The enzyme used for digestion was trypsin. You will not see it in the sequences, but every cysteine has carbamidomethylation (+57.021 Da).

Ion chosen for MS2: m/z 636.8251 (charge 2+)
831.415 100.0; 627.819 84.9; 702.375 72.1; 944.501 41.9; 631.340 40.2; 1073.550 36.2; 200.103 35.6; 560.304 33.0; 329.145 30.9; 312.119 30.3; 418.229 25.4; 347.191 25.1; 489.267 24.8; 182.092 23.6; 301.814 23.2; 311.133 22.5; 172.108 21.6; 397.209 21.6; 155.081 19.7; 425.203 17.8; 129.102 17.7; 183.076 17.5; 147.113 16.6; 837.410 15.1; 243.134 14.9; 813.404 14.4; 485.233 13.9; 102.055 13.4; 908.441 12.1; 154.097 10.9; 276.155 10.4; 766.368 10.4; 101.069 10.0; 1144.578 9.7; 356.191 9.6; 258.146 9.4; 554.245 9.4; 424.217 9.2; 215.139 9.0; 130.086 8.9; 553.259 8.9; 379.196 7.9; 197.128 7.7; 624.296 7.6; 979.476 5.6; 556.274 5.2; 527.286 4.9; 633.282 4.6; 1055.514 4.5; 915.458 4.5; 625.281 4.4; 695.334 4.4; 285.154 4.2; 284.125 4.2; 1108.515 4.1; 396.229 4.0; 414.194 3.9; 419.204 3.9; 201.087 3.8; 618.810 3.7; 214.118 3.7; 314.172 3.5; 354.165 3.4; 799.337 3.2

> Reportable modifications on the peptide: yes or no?
No reportable modification.

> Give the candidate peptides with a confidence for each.
QAEIEAAAAAAEK (prob. 99%)

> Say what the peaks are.
101.069 a1
102.055 E immonium
129.102 y1-H2O
130.086 y1-NH3
147.113 y1
172.108 a2
182.092 b2-H2O
183.076 b2-NH3
200.103 b2
201.087 AE internal
214.118 AAA internal
215.139 EI-CO internal
243.134 EI internal
258.146 y2-H2O
276.155 y2
285.154 AAAA internal
311.133 b3-H2O
312.119 b3-NH3
314.172 AEI internal
329.145 b3
347.191 y3
418.229 y4
424.217 b4-H2O
425.203 b4-NH3
489.267 y5
553.259 b5-H2O
554.245 b5-NH3
560.304 y6
624.296 b6-H2O
625.281 b6-NH3
627.819 precursor-H2O++
631.340 y7
695.334 b7-H2O
702.375 y8
766.368 b8-H2O
813.404 y9-H2O
831.415 y9
837.410 b9-H2O
908.441 b10-H2O
944.501 y10
979.476 b11-H2O
1073.550 y11
1108.515 b12-H2O
1144.578 y12